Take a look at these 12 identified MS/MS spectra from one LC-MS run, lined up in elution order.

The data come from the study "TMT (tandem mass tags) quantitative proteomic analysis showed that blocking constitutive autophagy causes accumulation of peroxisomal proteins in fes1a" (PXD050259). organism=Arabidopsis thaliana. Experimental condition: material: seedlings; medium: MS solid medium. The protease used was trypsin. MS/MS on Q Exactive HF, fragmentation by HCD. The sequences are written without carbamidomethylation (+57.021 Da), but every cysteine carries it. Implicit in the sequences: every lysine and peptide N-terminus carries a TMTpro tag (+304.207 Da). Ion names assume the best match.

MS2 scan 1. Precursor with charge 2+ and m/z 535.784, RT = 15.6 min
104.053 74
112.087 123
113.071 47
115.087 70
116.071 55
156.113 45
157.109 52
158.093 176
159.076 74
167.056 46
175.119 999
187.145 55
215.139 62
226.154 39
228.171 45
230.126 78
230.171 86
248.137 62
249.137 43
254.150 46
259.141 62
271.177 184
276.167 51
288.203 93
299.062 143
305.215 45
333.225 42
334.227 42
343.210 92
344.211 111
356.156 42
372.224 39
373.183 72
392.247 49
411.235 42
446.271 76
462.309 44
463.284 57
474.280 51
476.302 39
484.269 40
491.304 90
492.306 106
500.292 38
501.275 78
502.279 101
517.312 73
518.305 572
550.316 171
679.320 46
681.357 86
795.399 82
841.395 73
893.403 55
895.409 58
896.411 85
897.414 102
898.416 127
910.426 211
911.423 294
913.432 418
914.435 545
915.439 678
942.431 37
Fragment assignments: y1+ +R = 175.119 | y2+ +T = 276.167 | y6+ = 679.320 | b1+ +S = 392.247 | b2+ +A = 463.284 | b3+ +S = 550.316 | b4+ +M = 681.357 | b5+ +N = 795.399 | y1-H2O+ = 157.109 | y1-NH3+ = 158.093 | y2-NH3+ = 259.141 | y3-NH3+ = 373.183 | M immonium = 104.053 | R-NH3 immonium = 112.087 | whole tag = 305.215
Proposed peptide: SASMNTR
Match confidence: secure
Explained intensity: 27%

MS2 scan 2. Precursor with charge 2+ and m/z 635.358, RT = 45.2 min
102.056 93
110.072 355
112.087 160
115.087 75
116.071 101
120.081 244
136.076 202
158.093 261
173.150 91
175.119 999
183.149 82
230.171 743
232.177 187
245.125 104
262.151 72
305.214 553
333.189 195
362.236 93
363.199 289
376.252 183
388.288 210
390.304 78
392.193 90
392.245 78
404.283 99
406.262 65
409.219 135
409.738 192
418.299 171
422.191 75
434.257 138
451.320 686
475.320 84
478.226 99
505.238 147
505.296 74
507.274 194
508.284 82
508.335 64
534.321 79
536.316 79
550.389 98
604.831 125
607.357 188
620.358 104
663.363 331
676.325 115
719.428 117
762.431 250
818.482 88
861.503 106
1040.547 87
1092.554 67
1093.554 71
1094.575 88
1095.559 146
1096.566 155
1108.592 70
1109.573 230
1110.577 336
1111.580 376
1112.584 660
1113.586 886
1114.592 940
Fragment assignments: y1+ +R = 175.119 | y2+ +S = 262.151 | y3+ +F = 409.219 | y4+ +V = 508.284 | y5+ +V = 607.357 | b1+ +G = 362.236 | b3+ +TA = 534.321 | b4+ +E = 663.363 | b5+ +V = 762.431 | b6+ +V = 861.503 | y1-NH3+ = 158.093 | y2-NH3+ = 245.125 | y3-NH3+ = 392.193 | E immonium = 102.056 | R-NH3 immonium = 112.087 | F immonium = 120.081 | whole tag = 305.214
Proposed peptide: GTAEVVFSR
Match confidence: secure
Explained intensity: 28%

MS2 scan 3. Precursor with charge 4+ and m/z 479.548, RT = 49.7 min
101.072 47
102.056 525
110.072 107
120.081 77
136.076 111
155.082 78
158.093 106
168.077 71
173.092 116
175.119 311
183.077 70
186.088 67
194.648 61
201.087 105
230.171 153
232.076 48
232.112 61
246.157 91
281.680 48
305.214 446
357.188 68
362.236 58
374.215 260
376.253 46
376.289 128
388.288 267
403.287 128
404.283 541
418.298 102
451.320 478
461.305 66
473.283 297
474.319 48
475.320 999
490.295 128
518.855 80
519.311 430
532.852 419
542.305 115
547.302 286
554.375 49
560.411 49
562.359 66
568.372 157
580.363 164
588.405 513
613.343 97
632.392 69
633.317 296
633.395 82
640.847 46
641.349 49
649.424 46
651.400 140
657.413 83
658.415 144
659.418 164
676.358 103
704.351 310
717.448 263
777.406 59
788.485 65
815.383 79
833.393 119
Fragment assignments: y1+ +K = 451.320 | y2+ +E = 580.363 | y3+ +A = 651.400 | b1+ +V = 404.283 | b2+ +D = 519.311 | b3+ +L = 632.392 | b4++ +K = 532.852 | b5++ +A = 568.372 | y2-H2O++ = 281.680 | y3-H2O+ = 633.395 | a1+ = 376.289 | E immonium = 102.056 | whole tag = 305.214
Proposed peptide: VDLKAEAEK
Match confidence: secure
Explained intensity: 33%

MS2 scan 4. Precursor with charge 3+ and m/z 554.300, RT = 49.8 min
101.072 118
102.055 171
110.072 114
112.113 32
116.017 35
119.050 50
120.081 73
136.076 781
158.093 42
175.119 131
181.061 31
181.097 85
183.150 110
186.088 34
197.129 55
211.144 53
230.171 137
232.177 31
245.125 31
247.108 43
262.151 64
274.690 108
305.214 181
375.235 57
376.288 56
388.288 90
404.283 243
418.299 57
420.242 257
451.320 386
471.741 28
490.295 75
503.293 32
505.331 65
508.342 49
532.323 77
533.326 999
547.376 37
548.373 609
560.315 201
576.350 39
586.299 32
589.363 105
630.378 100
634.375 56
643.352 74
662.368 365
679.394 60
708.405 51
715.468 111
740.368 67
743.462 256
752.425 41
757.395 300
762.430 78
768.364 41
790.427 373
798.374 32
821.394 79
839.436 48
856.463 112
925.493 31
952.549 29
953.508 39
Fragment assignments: y1+ +K = 451.320 | y2+ +P = 548.373 | y2++ = 274.690 | y3+ +C = 708.405 | b1+ +D = 420.242 | b2+ +L = 533.326 | b3+ +E = 662.368 | b4+ +Q = 790.427 | a2+ = 505.331 | a3+ = 634.375 | a4+ = 762.430 | Q immonium = 101.072 | E immonium = 102.055 | Y immonium = 136.076 | whole tag = 305.214
Proposed peptide: DLEQYCPK
Match confidence: secure
Explained intensity: 55%
From protein: Cinnamyl alcohol dehydrogenase 5 (CAD5, O49482)
Residues: 109-116
Taxon: Arabidopsis thaliana
Likely interfering peptide: VEPLVNM(ox)GQISR (3+, m/z 554.98): y1+ = 175.119 | y2+ = 262.151 | y3+ = 375.235 | y4+ = 503.293 | y5+ = 560.315 | b3+ = 630.378 | b4+ = 743.462 | y7+ = 821.394

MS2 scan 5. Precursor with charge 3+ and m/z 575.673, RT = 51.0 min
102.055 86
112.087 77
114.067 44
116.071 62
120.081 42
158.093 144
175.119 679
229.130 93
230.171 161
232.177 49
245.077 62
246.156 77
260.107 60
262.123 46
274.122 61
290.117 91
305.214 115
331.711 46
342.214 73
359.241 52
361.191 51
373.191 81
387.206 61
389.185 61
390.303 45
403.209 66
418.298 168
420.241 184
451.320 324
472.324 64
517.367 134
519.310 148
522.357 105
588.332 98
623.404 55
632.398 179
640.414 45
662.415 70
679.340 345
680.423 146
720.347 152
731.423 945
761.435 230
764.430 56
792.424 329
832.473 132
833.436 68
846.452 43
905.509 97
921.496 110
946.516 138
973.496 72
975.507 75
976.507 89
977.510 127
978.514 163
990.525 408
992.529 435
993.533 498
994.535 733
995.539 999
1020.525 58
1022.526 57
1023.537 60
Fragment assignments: y1+ +K = 451.320 | y2+ +A = 522.357 | y3+ +T = 623.404 | y4+ +G = 680.423 | b1+ +L = 418.298 | b2+ +V = 517.367 | b3+ +D = 632.398 | b4+ +E = 761.435 | b5+ +A = 832.473 | b6+ +N = 946.516 | y4-H2O+ = 662.415 | y4-H2O++ = 331.711 | a1+ = 390.303 | E immonium = 102.055 | whole tag = 305.214
Proposed peptide: LVDEANVGTAK
Match confidence: secure
Explained intensity: 19%

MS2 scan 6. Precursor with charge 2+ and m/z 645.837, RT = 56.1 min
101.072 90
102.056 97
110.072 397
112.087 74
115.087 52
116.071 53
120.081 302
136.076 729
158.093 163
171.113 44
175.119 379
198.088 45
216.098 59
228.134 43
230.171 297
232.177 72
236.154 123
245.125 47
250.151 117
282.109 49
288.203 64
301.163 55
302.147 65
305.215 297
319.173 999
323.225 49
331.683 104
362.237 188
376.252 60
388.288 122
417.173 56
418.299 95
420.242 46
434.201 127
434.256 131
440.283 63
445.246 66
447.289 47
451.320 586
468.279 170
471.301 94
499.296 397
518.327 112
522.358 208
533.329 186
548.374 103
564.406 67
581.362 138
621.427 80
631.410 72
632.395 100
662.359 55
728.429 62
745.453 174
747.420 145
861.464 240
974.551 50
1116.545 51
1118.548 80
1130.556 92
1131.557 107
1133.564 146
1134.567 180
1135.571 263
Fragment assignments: y1+ +R = 175.119 | y3+ +GS = 319.173 | y4+ +D = 434.201 | b1+ +Y = 468.279 | b2+ +L = 581.362 | b3+ +F = 728.429 | b7+ = 1116.545 | y1-NH3+ = 158.093 | y2-NH3+ = 245.125 | y3-H2O+ = 301.163 | y3-NH3+ = 302.147 | y4-NH3+ = 417.173 | a1+ = 440.283 | E immonium = 102.056 | R-NH3 immonium = 112.087 | F immonium = 120.081 | Y immonium = 136.076 | whole tag = 305.215
Proposed peptide: YLFEDGSR
Match confidence: secure
Explained intensity: 39%
Likely interfering peptide: EVVDNIQSQVAK (3+, m/z 646.71): y1+ = 451.320 | y2+ = 522.358 | b2+ = 533.329 | y3+ = 621.427 | b3+ = 632.395 | b4+ = 747.420 | b5+ = 861.464 | b6+ = 974.551

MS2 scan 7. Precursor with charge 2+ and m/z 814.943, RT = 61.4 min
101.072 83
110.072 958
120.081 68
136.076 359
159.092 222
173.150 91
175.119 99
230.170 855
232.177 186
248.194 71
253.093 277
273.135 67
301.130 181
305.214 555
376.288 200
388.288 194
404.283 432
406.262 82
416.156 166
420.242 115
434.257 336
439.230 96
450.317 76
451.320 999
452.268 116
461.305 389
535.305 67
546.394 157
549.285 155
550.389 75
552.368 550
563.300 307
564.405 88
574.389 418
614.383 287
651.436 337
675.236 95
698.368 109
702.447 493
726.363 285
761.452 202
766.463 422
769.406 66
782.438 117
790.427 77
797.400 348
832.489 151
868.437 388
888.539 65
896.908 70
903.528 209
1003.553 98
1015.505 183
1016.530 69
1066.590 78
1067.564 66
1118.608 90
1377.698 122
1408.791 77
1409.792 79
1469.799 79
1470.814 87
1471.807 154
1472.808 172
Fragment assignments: y1+ +K = 451.320 | y2+ +Y = 614.383 | y3+ +F = 761.452 | y4+ +A = 832.489 | y5+ +A = 903.528 | y5++ = 452.268 | y6+ +Y = 1066.590 | b1+ +E = 434.257 | b2+ +E = 563.300 | b3+ +Y = 726.363 | b4+ +A = 797.400 | b5+ +A = 868.437 | b6+ +F = 1015.505 | a1+ = 406.262 | a2+ = 535.305 | a3+ = 698.368 | a4+ = 769.406 | F immonium = 120.081 | Y immonium = 136.076 | whole tag = 305.214
Proposed peptide: EEYAAFYK
Match confidence: secure
Explained intensity: 37%
Likely interfering peptide: VGIQWDDGSDYHDVTK (3+, m/z 815.09): b2+ = 461.305 | y2+ = 552.368 | b3+ = 574.389 | y3+ = 651.436 | b4+ = 702.447 | y4+ = 766.463 | b6+ = 1003.553

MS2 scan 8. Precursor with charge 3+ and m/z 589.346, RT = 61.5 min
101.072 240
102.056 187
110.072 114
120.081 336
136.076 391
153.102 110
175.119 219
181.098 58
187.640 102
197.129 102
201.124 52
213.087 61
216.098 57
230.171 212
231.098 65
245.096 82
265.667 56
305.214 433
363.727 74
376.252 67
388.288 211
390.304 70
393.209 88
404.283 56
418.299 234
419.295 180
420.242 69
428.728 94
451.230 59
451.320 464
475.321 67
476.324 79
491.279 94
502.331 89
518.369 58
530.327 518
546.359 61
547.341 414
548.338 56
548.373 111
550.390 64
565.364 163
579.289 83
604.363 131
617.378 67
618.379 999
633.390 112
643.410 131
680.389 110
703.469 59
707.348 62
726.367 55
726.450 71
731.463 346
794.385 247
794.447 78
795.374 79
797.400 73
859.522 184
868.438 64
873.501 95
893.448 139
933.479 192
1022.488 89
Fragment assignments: y1+ +K = 451.320 | y2+ +N = 565.364 | y3+ +D = 680.389 | b1+ +L = 418.299 | b2+ +E = 547.341 | b3+ +A = 618.379 | b4+ +I = 731.463 | b5+ +Q = 859.522 | y2-NH3+ = 548.338 | a1+ = 390.304 | a4+ = 703.469 | Q immonium = 101.072 | E immonium = 102.056 | whole tag = 305.214
Proposed peptide: LEAIQINDNK
Match confidence: secure
Explained intensity: 40%

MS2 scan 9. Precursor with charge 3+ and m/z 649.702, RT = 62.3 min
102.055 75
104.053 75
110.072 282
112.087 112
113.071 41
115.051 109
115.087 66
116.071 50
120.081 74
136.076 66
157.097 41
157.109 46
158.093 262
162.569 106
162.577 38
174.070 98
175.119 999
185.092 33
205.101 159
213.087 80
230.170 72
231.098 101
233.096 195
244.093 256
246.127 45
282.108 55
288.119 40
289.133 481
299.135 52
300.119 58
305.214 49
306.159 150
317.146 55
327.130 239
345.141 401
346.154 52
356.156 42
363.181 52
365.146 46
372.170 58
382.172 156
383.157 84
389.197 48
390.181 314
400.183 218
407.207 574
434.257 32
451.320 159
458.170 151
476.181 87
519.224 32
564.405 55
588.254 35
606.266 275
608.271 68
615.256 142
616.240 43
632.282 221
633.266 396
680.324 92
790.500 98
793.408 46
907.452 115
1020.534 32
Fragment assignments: y1+ +K = 451.320 | y2+ +L = 564.405 | y4+ +PE = 790.500 | b1+ +E = 434.257 | b3+ +MD = 680.324 | b4+ +L = 793.408 | b5+ +N = 907.452 | b6+ +L = 1020.534 | E immonium = 102.055 | M immonium = 104.053 | H immonium = 110.072 | whole tag = 305.214
Proposed peptide: EMDLNLHPELK
Match confidence: probable
Explained intensity: 13%

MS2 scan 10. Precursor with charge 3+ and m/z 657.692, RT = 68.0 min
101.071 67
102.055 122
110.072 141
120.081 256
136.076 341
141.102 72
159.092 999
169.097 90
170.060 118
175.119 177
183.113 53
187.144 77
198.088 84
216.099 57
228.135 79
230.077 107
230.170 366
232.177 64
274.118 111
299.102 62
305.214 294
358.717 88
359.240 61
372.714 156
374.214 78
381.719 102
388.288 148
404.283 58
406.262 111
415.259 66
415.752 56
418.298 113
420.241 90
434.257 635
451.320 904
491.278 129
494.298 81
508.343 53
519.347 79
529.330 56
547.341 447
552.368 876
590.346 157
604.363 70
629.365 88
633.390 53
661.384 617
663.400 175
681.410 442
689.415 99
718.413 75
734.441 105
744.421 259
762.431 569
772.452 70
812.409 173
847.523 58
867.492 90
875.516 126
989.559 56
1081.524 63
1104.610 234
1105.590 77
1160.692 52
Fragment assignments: y1+ +K = 451.320 | y2+ +T = 552.368 | y3+ +E = 681.410 | y4+ +W = 867.492 | b1+ +E = 434.257 | b2+ +I = 547.341 | b3+ +N = 661.384 | b4+ +T = 762.431 | b5+ +L = 875.516 | b6+ +N = 989.559 | y3-H2O+ = 663.400 | b2-H2O+ = 529.330 | b4-H2O+ = 744.421 | a1+ = 406.262 | a2+ = 519.347 | a3+ = 633.390 | a4+ = 734.441 | a5+ = 847.523 | int(NT-H2O) = 198.088 | int(NT) = 216.099 | int(IN) = 228.135 | int(ND) = 230.077 | E immonium = 102.055 | W immonium = 159.092 | whole tag = 305.214
Proposed peptide: EINTLNDWETK
Match confidence: secure
Explained intensity: 63%
From protein: Probable steroid-binding protein 3 (MP3, Q9SK39)
Residues: 77-87
Taxon: Arabidopsis thaliana

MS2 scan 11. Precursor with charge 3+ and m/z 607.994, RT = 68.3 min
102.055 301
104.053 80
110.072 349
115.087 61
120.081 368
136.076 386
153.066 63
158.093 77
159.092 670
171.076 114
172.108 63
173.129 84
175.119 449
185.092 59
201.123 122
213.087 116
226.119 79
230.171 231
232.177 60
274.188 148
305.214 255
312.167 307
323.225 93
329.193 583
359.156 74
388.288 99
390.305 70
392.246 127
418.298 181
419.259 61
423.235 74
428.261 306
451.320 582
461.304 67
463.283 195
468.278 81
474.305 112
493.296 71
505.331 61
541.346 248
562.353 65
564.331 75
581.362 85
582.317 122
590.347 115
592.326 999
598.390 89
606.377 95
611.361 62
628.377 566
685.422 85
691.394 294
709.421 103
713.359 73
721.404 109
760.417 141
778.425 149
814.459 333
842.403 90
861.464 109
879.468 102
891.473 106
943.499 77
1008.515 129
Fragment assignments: y1+ +R = 175.119 | y3+ +PG = 329.193 | y4+ +V = 428.261 | y5+ +I = 541.346 | y6+ +S = 628.377 | y7+ +W = 814.459 | y8+ +E = 943.499 | b1+ +S = 392.246 | b2+ +A = 463.283 | b3+ +E = 592.326 | b4+ +V = 691.394 | b5+ +S = 778.425 | b6+ +T = 879.468 | b7+ +E = 1008.515 | y1-NH3+ = 158.093 | y3-NH3+ = 312.167 | b5-H2O+ = 760.417 | b6-H2O+ = 861.464 | a3+ = 564.331 | int(SI-CO) = 173.129 | int(SI) = 201.123 | E immonium = 102.055 | W immonium = 159.092 | whole tag = 305.214
Proposed peptide: SAEVSTEWSIVPGR
Match confidence: secure
Explained intensity: 57%

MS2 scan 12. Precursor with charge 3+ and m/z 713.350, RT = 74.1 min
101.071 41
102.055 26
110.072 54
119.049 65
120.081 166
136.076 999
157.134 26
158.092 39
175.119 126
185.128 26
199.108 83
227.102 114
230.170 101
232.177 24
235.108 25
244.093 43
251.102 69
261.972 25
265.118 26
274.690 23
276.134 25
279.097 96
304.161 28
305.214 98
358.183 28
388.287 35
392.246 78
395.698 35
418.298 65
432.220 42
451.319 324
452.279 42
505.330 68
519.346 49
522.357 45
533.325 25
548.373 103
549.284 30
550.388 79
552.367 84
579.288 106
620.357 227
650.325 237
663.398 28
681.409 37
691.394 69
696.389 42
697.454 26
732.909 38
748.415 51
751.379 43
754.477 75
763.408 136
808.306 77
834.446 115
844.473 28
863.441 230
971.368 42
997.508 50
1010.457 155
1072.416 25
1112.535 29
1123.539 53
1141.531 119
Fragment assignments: y1+ +R = 175.119 | y2+ +E = 304.161 | y3+ +Q = 432.220 | y4+ +F = 579.288 | y5+ +A = 650.325 | y6+ +I = 763.408 | y7+ +A = 834.446 | y8+ +Y = 997.508 | y9+ +D = 1112.535 | b1+ +S = 392.246 | b2+ +I = 505.330 | b3+ +D = 620.357 | b4+ +A = 691.394 | b5+ +G = 748.415 | b6+ +D = 863.441 | b8+ +YD = 1141.531 | y1-NH3+ = 158.092 | a4+ = 663.398 | int(AI-CO) = 157.134 | int(AI) = 185.128 | int(YA) = 235.108 | int(DAG) = 244.093 | int(DY-CO) = 251.102 | int(FQ) = 276.134 | int(DY) = 279.097 | Q immonium = 101.071 | E immonium = 102.055 | F immonium = 120.081 | Y immonium = 136.076 | whole tag = 305.214
Proposed peptide: SIDAGDYDYAIAFQER
Match confidence: secure
Explained intensity: 62%
From protein: Geranylgeranyl diphosphate reductase, chloroplastic (CHLP, Q9CA67)
Residues: 221-236
Taxon: Arabidopsis thaliana